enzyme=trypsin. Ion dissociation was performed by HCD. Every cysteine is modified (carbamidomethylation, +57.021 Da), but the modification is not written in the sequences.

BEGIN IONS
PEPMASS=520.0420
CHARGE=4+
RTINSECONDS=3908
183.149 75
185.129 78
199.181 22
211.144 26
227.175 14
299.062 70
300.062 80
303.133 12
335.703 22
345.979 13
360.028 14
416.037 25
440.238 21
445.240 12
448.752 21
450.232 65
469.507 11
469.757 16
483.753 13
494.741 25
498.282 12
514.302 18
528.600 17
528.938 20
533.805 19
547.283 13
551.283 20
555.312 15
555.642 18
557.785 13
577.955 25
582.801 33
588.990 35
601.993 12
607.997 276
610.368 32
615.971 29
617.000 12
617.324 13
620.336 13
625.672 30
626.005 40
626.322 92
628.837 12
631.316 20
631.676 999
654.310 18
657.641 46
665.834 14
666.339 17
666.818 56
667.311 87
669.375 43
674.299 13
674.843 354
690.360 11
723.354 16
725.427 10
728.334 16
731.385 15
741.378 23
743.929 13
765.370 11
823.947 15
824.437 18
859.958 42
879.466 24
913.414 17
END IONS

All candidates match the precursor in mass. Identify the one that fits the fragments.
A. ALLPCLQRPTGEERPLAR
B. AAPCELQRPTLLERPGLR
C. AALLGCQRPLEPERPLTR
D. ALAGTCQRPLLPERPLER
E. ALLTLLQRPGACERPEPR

Choice D, ALAGTCQRPLLPERPLER.

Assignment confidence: firm
Ion assignments: y16 3+ (631.676), y15 3+ (607.997), b2 (185.129), internal PL-CO (183.149), y17 3+ (669.375), y14 3+ (588.990), y10 2+ (610.368), internal PL (211.144), y7-NH3 (879.466), internal LL-CO (199.181), y5 2+ (335.703), y7-NH3 2+ (440.238), y7 2+ (448.752), y13 3+ isotope (555.642), y4 (514.302), y13-NH3 2+ (823.947), y13 3+ (555.312), internal LL (227.175), y12-NH3 2+ (743.929)